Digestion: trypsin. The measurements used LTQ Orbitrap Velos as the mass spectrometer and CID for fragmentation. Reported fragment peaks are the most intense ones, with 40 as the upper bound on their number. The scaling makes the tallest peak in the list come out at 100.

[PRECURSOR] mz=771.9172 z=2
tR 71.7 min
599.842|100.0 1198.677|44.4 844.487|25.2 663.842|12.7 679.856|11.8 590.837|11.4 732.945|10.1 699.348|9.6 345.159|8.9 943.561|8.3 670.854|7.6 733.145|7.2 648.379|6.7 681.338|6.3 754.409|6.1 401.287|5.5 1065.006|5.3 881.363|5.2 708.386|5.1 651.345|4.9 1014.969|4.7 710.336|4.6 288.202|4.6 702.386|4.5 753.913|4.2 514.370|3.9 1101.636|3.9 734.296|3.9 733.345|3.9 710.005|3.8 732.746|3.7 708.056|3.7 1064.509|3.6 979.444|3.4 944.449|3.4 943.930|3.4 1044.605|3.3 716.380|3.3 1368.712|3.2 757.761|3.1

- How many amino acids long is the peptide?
  It contains 15 residues.

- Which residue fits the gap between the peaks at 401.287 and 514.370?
  The interval measures 113.083 and matches leucine or isoleucine (L/I), residue mass 113.084.

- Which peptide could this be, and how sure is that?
  LAGCPGTVSNELIIR
Confidence: very strong, 99%
Competing matches: none found

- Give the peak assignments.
    288.202 y2
  345.159 b4
  401.287 y3
  514.370 y4
  590.837 y11-H2O^2
  599.842 y11^2
  651.345 y12^2
  670.854 y13-H2O^2
  679.856 y13^2
  681.338 b8-H2O
  699.348 b8
  844.487 y7
  943.561 y8
  1044.605 y9
  1198.677 y11
  1368.712 b14

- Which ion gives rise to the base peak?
  The peak at m/z 599.842 is the ion y11^2, which here means the last 11 residues (PGTVSNELIIR), charge 2+.

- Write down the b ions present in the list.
  b4, b8 and b14.

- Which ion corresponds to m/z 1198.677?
  That's y11 at m/z 1198.677, in other words the last 11 residues (PGTVSNELIIR), charge 1+.